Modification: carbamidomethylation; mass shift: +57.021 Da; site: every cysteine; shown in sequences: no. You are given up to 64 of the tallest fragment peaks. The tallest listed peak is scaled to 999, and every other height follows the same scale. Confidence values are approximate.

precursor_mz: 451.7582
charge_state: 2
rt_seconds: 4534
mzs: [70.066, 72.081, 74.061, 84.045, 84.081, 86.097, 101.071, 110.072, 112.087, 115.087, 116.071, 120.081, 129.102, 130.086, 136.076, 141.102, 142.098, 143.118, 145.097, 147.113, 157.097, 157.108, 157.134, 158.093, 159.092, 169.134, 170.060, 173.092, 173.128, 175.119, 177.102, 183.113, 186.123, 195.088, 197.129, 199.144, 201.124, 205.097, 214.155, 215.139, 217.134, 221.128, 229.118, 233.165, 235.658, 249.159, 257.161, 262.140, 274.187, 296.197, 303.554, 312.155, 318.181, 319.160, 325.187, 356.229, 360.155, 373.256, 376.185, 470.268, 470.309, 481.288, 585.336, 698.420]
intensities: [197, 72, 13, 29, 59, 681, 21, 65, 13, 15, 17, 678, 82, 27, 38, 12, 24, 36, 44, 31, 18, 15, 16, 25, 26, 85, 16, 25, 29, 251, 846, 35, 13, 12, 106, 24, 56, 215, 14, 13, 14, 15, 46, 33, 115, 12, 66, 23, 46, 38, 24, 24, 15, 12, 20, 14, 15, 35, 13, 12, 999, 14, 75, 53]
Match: GFLDPVVR
How sure: firm
Chemical formula: C42H67N11O11; Precursor mass error: -0.3 ppm; Backbone bonds with an ion: 6 of 7
Assigned peaks:
| m/z | ion |
|---|---|
| 470.309 | y4 |
| 177.102 | a2 |
| 86.097 | imm(L/I) |
| 120.081 | imm(F) |
| 175.119 | y1 |
| 205.097 | b2 |
| 70.066 | imm(P) |
| 235.658 | y4++ |
| 197.129 | int PV |
| 169.134 | int PV-CO |
| 585.336 | y5 |
| 72.081 | imm(V) |
| 257.161 | y2-NH3 |
| 201.124 | int LD-CO |
| 698.420 | y6 |
| 229.118 | int LD |
| 274.187 | y2 |
| 296.197 | int PVV |
| 373.256 | y3 |
| 158.093 | y1-NH3 |
| 312.155 | int DPV |
| 199.144 | int VV |
| 157.108 | y1-H2O |
| 318.181 | b3 |
| 356.229 | y3-NH3 |
| 112.087 | imm(R-NH3) |
| 376.185 | int FLD |

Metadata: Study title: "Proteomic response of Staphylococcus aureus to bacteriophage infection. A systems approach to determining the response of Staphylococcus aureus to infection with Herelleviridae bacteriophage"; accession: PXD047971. Origin (species): Staphylococcus aureus. Digestion of the proteins employed trypsin. Which instrument? Q Exactive HF.